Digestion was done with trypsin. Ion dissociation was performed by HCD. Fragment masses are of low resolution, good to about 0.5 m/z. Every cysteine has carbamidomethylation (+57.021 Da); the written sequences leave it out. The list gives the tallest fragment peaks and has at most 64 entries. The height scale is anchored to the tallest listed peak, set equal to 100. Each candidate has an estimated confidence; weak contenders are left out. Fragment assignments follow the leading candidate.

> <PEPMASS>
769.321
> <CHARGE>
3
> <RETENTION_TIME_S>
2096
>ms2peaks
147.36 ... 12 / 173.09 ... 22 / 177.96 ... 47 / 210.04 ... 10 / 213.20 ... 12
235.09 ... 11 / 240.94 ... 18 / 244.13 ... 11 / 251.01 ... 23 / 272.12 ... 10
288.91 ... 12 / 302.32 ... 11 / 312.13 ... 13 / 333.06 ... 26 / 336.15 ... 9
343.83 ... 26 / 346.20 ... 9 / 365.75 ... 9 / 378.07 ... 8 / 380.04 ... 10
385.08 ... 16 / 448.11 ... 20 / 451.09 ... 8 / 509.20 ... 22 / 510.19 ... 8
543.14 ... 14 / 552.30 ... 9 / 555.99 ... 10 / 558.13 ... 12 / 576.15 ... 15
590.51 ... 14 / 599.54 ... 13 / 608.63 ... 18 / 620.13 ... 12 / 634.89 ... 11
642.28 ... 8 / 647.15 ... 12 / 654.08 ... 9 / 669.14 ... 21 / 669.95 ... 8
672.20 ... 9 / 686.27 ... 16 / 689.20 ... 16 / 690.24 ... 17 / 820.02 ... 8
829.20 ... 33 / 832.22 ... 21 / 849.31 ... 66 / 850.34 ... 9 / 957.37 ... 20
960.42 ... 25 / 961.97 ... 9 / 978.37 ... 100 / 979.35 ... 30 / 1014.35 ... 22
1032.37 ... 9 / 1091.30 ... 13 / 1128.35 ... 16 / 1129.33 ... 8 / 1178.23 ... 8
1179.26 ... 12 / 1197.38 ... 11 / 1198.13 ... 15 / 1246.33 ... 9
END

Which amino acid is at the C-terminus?
Lysine, K.

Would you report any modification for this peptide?
The answer is no.

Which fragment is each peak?
333.06 = y3, 448.11 = y4, 576.15 = y5, 689.20 = y6, 849.31 = y7, 978.37 = y8, 251.01 = b2, 380.04 = b3, 509.20 = b4, 669.14 = b5, 829.20 = b6, 957.37 = b7, 1014.35 = b8, 1128.35 = b9, 608.63 = b10²⁺, 558.13 = y5-H2O, 672.20 = y6-NH3, 832.22 = y7-NH3, 1197.38 = b10-H2O, 510.19 = b4 isotope, 669.95 = b5 isotope, 850.34 = y7 isotope, 979.35 = y8 isotope, 1129.33 = b9 isotope

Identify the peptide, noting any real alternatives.
IHEECCQGNSLECLQDGEK, 99%

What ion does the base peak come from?
That peak, m/z 978.37, is y8: the last 8 residues (ECLQDGEK), charge 1+.

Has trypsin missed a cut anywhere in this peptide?
None.